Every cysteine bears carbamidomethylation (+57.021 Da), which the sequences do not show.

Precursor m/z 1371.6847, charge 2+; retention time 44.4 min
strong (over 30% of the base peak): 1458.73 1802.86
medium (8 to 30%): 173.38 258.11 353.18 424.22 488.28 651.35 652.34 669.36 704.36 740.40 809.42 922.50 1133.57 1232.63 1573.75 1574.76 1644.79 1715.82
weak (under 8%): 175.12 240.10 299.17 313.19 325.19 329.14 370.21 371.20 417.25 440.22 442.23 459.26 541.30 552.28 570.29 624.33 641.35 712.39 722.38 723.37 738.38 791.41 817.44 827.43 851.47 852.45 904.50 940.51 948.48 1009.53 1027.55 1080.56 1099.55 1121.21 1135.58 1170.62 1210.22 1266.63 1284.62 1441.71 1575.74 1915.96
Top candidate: EQIAQVASISAADPEVGQMISEAIER
Assignment confidence: confident, 99%
Formula: C115H192N32O43S
Precursor error: +0.2 ppm
Matched intensity: 86%
Protein's organism: Ferrimicrobium acidiphilum
Order not shown by the fragments: E1-Q2, P14-E15, G17-Q18, S21-E22, I24-E25
Matched peaks:
* 1458.73 = y(13)
* 1802.86 = y(17)
* 1574.76 = y(14) isotope
* 1644.79 = y(15)
* 1573.75 = y(14)
* 1133.57 = y(10)
* 669.36 = b(6)
* 1715.82 = y(16)
* 704.36 = y(6)
* 922.50 = b(9)-H2O
* 651.35 = b(6)-H2O
* 1232.63 = y(11)
* 740.40 = b(7)
* 353.18 = b(3)-H2O
* 488.28 = y(4)
* 809.42 = b(8)-H2O
* 424.22 = b(4)-H2O
* 652.34 = b(6)-NH3
* 258.11 = b(2)
* 570.29 = b(5)
* 827.43 = b(8)
* 940.51 = b(9)
* 1915.96 = y(18)
* 552.28 = b(5)-H2O
* 948.48 = y(8)
* 817.44 = y(7)
* 723.37 = b(7)-NH3
* 722.38 = b(7)-H2O
* 442.23 = b(4)
* 1284.62 = b(13)
* 313.19 = internal QIA
* 1441.71 = y(13)-NH3
* 371.20 = b(3)
* 1080.56 = b(11)-H2O
* 1009.53 = b(10)-H2O
* 370.21 = internal AQVA
* 299.17 = internal AQV
* 1027.55 = b(10)
* 1266.63 = b(13)-H2O
* 175.12 = y(1)
* 417.25 = y(3)
* 240.10 = b(2)-H2O

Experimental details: In terms of species, the sample is from Ferrimicrobium acidiphilum DSM 19497. Sample details: strain: DSM 19497; material: cells. Proteins were subjected to digestion with trypsin. The instrument in this experiment was Orbitrap Fusion; ions were fragmented by HCD.